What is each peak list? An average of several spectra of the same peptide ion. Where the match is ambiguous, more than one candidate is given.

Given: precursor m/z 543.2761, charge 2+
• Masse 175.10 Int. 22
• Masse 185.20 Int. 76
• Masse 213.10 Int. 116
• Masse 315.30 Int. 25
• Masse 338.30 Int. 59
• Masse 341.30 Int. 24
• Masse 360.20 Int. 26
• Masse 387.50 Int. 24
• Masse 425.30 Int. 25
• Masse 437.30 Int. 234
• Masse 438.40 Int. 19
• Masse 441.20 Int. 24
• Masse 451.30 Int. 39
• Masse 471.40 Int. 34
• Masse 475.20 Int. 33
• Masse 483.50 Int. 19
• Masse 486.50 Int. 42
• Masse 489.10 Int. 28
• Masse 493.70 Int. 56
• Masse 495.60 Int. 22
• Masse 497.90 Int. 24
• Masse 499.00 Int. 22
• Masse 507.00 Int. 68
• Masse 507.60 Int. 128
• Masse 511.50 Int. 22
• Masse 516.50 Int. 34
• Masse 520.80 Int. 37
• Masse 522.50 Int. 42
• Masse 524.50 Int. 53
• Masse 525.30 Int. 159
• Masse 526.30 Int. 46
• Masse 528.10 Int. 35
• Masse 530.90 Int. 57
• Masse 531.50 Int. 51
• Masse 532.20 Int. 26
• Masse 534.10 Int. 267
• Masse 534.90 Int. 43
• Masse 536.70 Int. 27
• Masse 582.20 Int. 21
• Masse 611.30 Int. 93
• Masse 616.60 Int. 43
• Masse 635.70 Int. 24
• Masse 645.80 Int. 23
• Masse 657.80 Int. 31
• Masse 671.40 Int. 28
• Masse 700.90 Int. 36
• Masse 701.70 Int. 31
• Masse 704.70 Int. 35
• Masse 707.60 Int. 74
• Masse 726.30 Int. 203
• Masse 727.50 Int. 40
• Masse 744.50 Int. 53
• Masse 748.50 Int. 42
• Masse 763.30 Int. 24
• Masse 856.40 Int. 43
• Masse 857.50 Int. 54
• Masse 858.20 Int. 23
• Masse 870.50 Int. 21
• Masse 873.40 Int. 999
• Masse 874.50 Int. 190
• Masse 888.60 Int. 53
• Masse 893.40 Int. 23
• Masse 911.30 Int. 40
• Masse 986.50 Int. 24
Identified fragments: 175.10 [y1], 185.20 [a2], 213.10 [b2], 338.30 [y2], 360.20 [b3], 437.30 [y6(2+)], 451.30 [y3], 475.20 [b4], 534.10 [precursor-18(2+)], 611.30 [y4], 726.30 [y5], 748.50 [b6], 856.40 [y6-17], 873.40 [y6], 874.50 [y6 iso1], 893.40 [b7-18], 986.50 [y7]
Top candidate: VLFDC(+57.02)LYR
Match confidence: very strong, 99%

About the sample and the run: Species sampled: Schizosaccharomyces pombe. Ion dissociation was performed by CID. Fragments were measured at unit resolution, so match them within 0.5 m/z.